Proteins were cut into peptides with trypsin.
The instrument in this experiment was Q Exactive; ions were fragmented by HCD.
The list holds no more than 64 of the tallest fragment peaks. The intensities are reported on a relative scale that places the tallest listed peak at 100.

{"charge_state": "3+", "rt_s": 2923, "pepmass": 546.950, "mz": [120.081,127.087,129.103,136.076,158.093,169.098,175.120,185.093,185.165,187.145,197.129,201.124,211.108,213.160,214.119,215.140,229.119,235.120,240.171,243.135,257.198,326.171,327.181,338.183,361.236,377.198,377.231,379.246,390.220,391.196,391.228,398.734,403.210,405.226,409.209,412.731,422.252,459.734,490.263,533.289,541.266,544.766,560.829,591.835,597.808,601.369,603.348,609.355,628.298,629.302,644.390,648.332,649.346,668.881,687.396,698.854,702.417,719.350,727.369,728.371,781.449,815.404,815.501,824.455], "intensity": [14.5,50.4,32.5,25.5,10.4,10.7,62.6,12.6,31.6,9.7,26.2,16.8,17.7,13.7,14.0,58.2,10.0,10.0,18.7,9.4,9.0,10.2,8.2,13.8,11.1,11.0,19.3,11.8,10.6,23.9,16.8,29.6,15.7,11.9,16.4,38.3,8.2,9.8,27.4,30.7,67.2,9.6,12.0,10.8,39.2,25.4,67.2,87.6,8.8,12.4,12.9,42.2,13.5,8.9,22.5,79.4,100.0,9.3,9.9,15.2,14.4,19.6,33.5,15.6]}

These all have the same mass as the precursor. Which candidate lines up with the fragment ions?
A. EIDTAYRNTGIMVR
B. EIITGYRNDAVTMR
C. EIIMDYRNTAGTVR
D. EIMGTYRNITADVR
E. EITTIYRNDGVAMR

Select E (EITTIYRNDGVAMR).

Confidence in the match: 0.99
Peaks accounted for: 136.076 (imm Y), 158.093 (y1-NH3), 175.120 (y1), 215.140 (a2), 243.135 (b2), 326.171 (b3-H2O), 377.198 (y3), 459.734 (y8++), 533.289 (y5), 541.266 (y9++), 597.808 (y10++), 648.332 (y11++), 698.854 (y12++)